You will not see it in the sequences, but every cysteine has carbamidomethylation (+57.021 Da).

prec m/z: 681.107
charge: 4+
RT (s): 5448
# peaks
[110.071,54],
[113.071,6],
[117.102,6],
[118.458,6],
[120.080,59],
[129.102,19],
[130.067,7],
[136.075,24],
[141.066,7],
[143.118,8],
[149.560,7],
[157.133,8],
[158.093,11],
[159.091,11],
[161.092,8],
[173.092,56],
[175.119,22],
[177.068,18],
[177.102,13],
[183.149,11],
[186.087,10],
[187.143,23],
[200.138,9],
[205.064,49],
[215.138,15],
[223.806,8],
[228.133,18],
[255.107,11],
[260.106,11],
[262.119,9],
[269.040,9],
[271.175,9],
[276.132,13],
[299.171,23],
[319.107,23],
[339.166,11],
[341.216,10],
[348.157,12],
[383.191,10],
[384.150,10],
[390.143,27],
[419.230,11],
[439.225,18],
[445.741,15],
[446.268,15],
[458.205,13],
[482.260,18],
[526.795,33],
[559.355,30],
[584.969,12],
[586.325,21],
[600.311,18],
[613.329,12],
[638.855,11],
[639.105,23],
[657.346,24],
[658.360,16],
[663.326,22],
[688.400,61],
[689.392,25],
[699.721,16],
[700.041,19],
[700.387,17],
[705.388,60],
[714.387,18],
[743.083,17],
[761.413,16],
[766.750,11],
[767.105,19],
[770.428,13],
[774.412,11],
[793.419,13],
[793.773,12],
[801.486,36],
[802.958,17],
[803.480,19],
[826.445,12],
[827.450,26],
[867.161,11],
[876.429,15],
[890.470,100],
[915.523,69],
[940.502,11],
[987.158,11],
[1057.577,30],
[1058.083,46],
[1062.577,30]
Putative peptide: M[+15.9949]GNALPLSADMPLGTAIHNIEITLGR - 90%
Molecular formula: C117H197N33O37S2
Source protein: Large ribosomal subunit protein uL2c (rpl2, A0A1B1W4Z1)
Location: 124-149
Matched peaks: immonium H 110.071; b2-CH4SO 141.066; y1-NH3 158.093; y1 175.119; a2 177.068; b2 205.064; b3-CH4SO 255.107; y5-H2O 2+ 271.175; NAL internal 299.171; b3 319.107; b4 390.143; y4 446.268; y9 2+ 526.795; y5 559.355; y6 688.400; y7 801.486; y15 2+ 802.958; y8 915.523

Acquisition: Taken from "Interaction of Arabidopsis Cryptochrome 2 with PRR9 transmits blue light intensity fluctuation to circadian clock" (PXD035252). The sample was sourced from Arabidopsis thaliana. The sample: genotype: PRR9:PRR9-GFP transgenic; material: seedlings; treatment: blue light 40 µmol m-2 s-1; time: 5 h blue light from ZT0 (ZT5); medium: MS medium with 3% sucrose; extract: GFP-Trap immunoprecipitation of PRR9-GFP, on-bead trypsin digest. Proteins were subjected to digestion with trypsin. Mass spectrometer: Orbitrap Fusion Lumos. Fragmentation method: HCD.